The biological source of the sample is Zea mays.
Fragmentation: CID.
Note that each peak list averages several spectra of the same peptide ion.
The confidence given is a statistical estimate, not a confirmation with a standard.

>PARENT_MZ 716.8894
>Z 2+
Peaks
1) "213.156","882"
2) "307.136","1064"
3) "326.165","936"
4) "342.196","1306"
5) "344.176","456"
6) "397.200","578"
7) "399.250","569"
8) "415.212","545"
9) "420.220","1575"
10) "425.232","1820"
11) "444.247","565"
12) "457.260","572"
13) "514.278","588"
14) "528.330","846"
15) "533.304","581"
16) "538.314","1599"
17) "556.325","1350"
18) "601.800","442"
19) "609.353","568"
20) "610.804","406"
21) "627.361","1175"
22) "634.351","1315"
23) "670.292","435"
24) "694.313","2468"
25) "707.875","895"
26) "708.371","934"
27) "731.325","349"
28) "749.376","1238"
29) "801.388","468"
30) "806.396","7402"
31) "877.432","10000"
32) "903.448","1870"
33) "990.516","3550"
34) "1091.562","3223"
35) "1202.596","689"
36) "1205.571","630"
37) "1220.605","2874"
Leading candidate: LVETLAGDTILC[+57.0215]K
Confidence in the match: secure
Chemical formula: C62H109N15O21S | Theoretical neutral mass: 1431.7643 Da | Intensity explained: 84% | Bond coverage: 10 of 12
Interpreted peaks: y2 307.136, y3 420.220, y4 533.304, y5 634.351, y6 749.376, y7 806.396, y8 877.432, y9 990.516, y10 1091.562, y11 1220.605, y11 2+ 610.804, b2 213.156, b3 342.196, b5 556.325, b6 627.361, y11-H2O 1202.596, y11-H2O 2+ 601.800, b4-H2O 425.232, b5-H2O 538.314, b6-H2O 609.353, a5 528.330, precursor-H2O 2+ 707.875, precursor-NH3 2+ 708.371, internal ETL-H2O 326.165, internal ETL 344.176, internal ETLA 415.212